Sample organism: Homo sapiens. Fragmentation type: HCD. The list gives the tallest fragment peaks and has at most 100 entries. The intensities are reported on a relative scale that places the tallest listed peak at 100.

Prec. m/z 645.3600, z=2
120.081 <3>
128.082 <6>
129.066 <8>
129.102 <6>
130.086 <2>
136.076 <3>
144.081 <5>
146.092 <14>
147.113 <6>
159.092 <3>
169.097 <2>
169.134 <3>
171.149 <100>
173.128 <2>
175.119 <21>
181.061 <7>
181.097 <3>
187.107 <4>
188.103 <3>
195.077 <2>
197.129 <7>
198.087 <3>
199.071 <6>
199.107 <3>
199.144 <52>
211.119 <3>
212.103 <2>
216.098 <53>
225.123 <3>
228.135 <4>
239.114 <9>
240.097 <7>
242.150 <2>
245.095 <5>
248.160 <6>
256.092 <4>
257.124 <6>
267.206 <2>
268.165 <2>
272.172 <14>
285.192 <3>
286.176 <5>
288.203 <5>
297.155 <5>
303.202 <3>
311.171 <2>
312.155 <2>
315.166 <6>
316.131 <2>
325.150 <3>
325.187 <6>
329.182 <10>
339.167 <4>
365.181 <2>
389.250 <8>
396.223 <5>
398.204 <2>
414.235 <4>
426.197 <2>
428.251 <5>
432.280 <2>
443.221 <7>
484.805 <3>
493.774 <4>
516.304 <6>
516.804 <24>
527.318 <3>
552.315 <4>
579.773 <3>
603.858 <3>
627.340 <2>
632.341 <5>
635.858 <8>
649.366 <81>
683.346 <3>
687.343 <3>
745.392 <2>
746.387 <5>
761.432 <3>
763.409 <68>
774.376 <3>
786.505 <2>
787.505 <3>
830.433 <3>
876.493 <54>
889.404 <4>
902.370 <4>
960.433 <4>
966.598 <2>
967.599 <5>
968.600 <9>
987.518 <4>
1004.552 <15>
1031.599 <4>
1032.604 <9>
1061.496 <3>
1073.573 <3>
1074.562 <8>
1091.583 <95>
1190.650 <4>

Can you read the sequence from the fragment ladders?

Precursor at m/z 645.3600 and 2+, hence neutral mass 1288.705 Da.

y fragments, read from the C-terminus, starting with one water and one proton (19.018):
y1 175.119: +156.101 = R
y2 288.203: +113.084 = L/I
y3 389.250: +101.047 = T
y4 552.315: +163.065 = Y
y5 649.366: +97.051 = P
y6 763.409: +114.043 = N
y7 876.493: +113.084 = L/I
y8 1004.552: +128.059 = Q
y9 1091.583: +87.031 = S
y10 1190.650: +99.067 = V
Subtracting the last y ion from MH+: 99.06 = V

b series, N-terminal residue first, counted from a proton (1.007):
b2 199.144: +198.137 = a mass that would fit V + V
b3 286.176: +87.032 = S
b4 414.235: +128.059 = Q
b5 527.318: +113.083 = L/I

With a calculated mass of 1288.714 Da, VVSQLNPYTLR is the matched peptide. The masses do not tell L from I, so that choice is not read from the ladders.

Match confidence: 90%
Peak annotations: imm. Y (136.076), VS-H2O internal (169.097), a2 (171.149), y1 (175.119), VS internal (187.107), SQ-CO internal (188.103), SQ-H2O internal (198.087), b2 (199.144), NP internal (212.103), SQ internal (216.098), LN internal (228.135), QL internal (242.150), b3-H2O (268.165), b3 (286.176), y2 (288.203), VSQ-H2O internal (297.155), SQL-H2O internal (311.171), VSQ internal (315.166), y5++ (325.187), SQL internal (329.182), y3 (389.250), b4-H2O (396.223), b4 (414.235), VSQL internal (428.251), SQLN internal (443.221), y8-H2O++ (493.774), b5 (527.318), y4 (552.315), y5-NH3 (632.341), y5 (649.366), y6-H2O (745.392), y6-NH3 (746.387), y6 (763.409), y7 (876.493), y8-NH3 (987.518), y8 (1004.552), y9-H2O (1073.573), y9-NH3 (1074.562), y9 (1091.583), y10 (1190.650)